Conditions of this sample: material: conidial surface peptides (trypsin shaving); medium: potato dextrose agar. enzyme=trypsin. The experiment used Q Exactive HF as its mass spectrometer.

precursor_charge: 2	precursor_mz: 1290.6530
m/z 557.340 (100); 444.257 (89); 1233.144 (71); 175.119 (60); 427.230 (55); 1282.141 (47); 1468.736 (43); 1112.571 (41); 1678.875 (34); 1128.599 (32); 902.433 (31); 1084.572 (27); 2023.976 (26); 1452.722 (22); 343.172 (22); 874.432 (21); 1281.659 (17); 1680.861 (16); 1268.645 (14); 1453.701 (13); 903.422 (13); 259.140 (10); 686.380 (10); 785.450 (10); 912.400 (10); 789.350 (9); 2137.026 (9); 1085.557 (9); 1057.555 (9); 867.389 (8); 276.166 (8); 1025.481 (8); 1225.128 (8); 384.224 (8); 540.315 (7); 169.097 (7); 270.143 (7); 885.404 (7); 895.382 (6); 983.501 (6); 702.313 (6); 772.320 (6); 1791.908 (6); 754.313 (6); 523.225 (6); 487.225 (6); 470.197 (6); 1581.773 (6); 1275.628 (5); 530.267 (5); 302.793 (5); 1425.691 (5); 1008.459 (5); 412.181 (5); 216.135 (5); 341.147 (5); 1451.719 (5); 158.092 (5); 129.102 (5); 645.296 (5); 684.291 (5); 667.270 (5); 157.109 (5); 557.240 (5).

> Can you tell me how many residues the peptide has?
Number of residues: 26.

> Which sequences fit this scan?
DARGSASGSLPIPNEAGNTVEIPATR [very strong]

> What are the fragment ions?
y5 (557.340); y4 (444.257); y25²⁺ (1233.144); y1 (175.119); y4-NH3 (427.230); parent-NH3²⁺ (1282.141); y14 (1468.736); b12 (1112.571); y16 (1678.875); y11 (1128.599); b10 (902.433); a12 (1084.572); b21 (2023.976); b15 (1452.722); b3 (343.172); a10 (874.432); parent-H2O²⁺ (1281.659); y2-NH3 (259.140); y6 (686.380); y7 (785.450); b9 (789.350); b22 (2137.026); y10 (1057.555); y2 (276.166); y5-NH3 (540.315); int. PA (169.097); int. PAT (270.143); b10-NH3 (885.404); y9-NH3 (983.501); b8 (702.313); b9-NH3 (772.320); b5 (487.225); b5-NH3 (470.197); int. PNEA (412.181); int. PNE (341.147); y14-NH3 (1451.719); y1-NH3 (158.092); b7 (645.296); y1-H2O (157.109)

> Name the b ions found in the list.
b3, b5, b7, b8, b9, b10, b12, b15, b21 and b22.